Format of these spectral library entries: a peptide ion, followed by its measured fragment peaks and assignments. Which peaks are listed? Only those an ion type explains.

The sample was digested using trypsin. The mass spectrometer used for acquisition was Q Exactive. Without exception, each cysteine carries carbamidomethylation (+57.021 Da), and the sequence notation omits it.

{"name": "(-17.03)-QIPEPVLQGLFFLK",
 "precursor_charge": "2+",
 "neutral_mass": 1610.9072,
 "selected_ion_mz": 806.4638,
 "x": [965.584, 1161.707, 227.103, 724.441, 199.108, 197.129, 852.500, 554.335, 835.478, 1064.652, 423.224, 147.113, 407.266, 120.080, 299.173, 324.156, 260.198, 310.214, 438.272, 318.182, 608.378, 129.103, 322.177, 130.087, 667.416],
 "i": [999, 971, 620, 452, 381, 359, 289, 218, 199, 199, 195, 190, 162, 125, 123, 120, 116, 103, 96, 78, 71, 64, 63, 56, 37],
 "ion": ["y8", "y10", "internal-PE", "y6", "internal-PE-CO", "a2", "y7", "y4", "y7-NH3", "y9", "internal-PEPV", "y1", "y3", "immonium F", "internal-LQG", "internal-PEP", "y2", "internal-PVL", "internal-PVLQ", "internal-GLF", "internal-PVLQGL", "y1-H2O", "b3", "y1-NH3", "y5"]}
How sure: high, 99%